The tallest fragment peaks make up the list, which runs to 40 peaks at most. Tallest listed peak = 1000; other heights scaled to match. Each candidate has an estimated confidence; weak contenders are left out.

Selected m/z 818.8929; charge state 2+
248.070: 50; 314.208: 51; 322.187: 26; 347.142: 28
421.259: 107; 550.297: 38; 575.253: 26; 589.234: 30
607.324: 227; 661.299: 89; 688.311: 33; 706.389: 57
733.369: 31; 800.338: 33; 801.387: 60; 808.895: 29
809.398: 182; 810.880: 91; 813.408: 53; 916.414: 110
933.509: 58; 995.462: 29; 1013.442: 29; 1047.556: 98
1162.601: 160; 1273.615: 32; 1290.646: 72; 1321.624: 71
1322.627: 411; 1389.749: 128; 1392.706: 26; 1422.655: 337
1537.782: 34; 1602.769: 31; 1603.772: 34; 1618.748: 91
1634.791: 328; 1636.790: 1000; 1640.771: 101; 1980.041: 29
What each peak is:
y2: 322.187
y3: 421.259
y4: 550.297
y5: 607.324
y6: 706.389
y8: 933.509
y9: 1047.556
y10: 1162.601
y11: 1290.646
b2: 248.070
b3: 347.142
y11-NH3: 1273.615
b7-NH3: 800.338
b9-NH3: 1013.442
Peptide matches:
- SC(+57.02)VQDNINVGEVFR | 99%
Error: +2.3 ppm; Share of listed intensity explained: 23%

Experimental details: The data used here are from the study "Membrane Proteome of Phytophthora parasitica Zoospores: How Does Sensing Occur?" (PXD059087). Source species: Phytophthora nicotianae. Sample conditions: material: zoospore flagella membrane fraction; time: zoospore stage; medium: V8 liquid medium, then 2% water agar for 7 days, zoospores released in water; extract: membrane-enriched (Mem-PER), SDS-PAGE gel band in-gel tryptic digest. Cleaved with trypsin. Instrument of acquisition: timsTOF Pro.